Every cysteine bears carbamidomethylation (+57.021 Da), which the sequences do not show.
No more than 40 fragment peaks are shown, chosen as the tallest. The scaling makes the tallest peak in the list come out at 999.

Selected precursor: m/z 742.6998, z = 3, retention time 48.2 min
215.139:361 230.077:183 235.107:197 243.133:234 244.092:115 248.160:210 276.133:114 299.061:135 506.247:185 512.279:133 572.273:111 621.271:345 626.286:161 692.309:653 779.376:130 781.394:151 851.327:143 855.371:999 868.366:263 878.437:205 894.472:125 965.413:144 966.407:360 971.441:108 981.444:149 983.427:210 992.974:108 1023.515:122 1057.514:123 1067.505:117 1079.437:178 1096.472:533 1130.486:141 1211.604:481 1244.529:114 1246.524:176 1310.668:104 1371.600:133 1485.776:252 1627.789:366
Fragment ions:
- 215.139: a(2)
- 243.133: b(2)
- 781.394: y(6)
- 894.472: y(7)
- 1023.515: y(8)
- 1211.604: y(10)
- 1310.668: y(11)
- 1627.789: y(14)
Suggested sequence: LEENLSETVSTELSNKYNR [90%]
Mods: none
Monoisotopic mass: 2225.0812 Da
Intensity explained: 21%
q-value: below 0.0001
From protein: Hemerythrin-like domain-containing protein (SMACR_12124, A0A8S8ZZ56)
Organism: Sordaria macrospora
Measured neutral mass: 2225.078 Da
Probably mixed in: NGNTHPM(+15.99)VIDFQYADEETK, charge 3, m/z 742.33; its peaks: y(2) 248.160, y(4) 506.247, b(6) 621.271, y(6) 692.309, y(7) 855.371, y(8) 983.427

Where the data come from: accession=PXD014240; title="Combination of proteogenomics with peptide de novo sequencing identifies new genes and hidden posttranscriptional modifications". Sample origin: Sordaria macrospora. The sample: strain: R19027 (wild type); genotype: wild type; genome: PRJNA391581; material: mycelium; time: 7 days; medium: BMM liquid medium; method: trypsin digestion, pH 8. Digestion was done with trypsin.